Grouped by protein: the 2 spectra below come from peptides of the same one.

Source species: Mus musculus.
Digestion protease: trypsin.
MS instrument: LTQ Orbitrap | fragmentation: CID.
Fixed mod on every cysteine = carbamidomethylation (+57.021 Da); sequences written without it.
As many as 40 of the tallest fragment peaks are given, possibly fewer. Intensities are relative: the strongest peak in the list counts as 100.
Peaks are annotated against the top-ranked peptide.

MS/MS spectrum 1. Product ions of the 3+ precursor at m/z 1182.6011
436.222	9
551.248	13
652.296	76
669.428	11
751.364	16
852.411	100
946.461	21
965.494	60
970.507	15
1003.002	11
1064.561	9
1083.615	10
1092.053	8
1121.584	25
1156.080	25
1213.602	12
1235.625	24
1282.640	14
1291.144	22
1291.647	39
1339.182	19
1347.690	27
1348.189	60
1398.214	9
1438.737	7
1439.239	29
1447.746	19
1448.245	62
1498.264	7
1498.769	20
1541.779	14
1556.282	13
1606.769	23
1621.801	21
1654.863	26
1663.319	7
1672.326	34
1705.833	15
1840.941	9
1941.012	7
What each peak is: 436.222 y4 | 551.248 y5 +D | 652.296 y6 +T | 751.364 y7 +V | 852.411 y8 +T | 965.494 y9 +I | 1064.561 y10 +V | 1121.584 y11 +G | 1235.625 y12 +N | 1606.769 y15 +DQQ | 1705.833 y16 +V | 946.461 y17^2+ +W | 1003.002 y18^2+ +L | 669.428 b7 | 1083.615 b10 +DWI | 1541.779 b14 | 1654.863 b15 +L | 1840.941 b16 +W | 970.507 b17^2+ +V | 1092.053 b19^2+ +DQ | 1156.080 b20^2+ +Q | 1291.144 b23^2+ +NGV | 1347.690 b24^2+ +I | 1398.214 b25^2+ +T | 1447.746 b26^2+ +V | 1498.264 b27^2+ +T | 1282.640 b23-17^2+ | 1339.182 b24-17^2+ | 1438.737 b26-18^2+ | 1439.239 b26-17^2+ | 1663.319 b30-17^2+ | 1291.647 b23^2+ iso1 | 1348.189 b24^2+ iso1 | 1448.245 b26^2+ iso1 | 1498.769 b27^2+ iso1
Peptide: KVSGLAIDWIDDEVLWVDQQNGVITVTDMTGK (high)

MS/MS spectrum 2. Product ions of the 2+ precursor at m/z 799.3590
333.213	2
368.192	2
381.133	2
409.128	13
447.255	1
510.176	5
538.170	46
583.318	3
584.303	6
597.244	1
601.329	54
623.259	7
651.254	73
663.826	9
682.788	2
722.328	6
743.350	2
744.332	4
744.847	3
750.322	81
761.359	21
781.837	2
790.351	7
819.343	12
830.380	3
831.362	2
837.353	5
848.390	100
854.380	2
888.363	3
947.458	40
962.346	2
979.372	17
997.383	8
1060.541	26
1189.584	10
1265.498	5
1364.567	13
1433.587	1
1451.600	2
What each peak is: 333.213 y3 +VSK | 447.255 y4 +N | 601.329 y6 +PG | 761.359 y7 +C | 848.390 y8 +S | 947.458 y9 +V | 1060.541 y10 +L | 1189.584 y11 +E | 663.826 y12^2+ +H | 409.128 b3 +(pyro)-QCH | 538.170 b4 +E | 651.254 b5 +L | 750.322 b6 +V | 837.353 b7 +S | 997.383 b8 +C | 1265.498 b11 +PGN | 1364.567 b12 +V | 682.788 b12^2+ | 1451.600 b13 +S | 583.318 y6-18 | 584.303 y6-17 | 743.350 y7-18 | 744.332 y7-17 | 830.380 y8-18 | 831.362 y8-17 | 819.343 b7-18 | 979.372 b8-18 | 1433.587 b13-18 | 381.133 a3 | 510.176 a4 | 623.259 a5 | 722.328 a6 | 790.351 precursor-18^2+ | 368.192 int(PGNV)
Peptide: (pyro)-QCHELVSCPGNVSK (high)

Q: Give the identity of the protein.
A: Pro-epidermal growth factor (Egf, P01132).

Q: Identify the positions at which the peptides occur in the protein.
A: KVSGLAIDWIDDEVLWVDQQNGVITVTDMTGK (124-155), QCHELVSCPGNVSK (400-413).

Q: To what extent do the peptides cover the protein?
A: They account for 46 of the protein's 1217 residues (4%).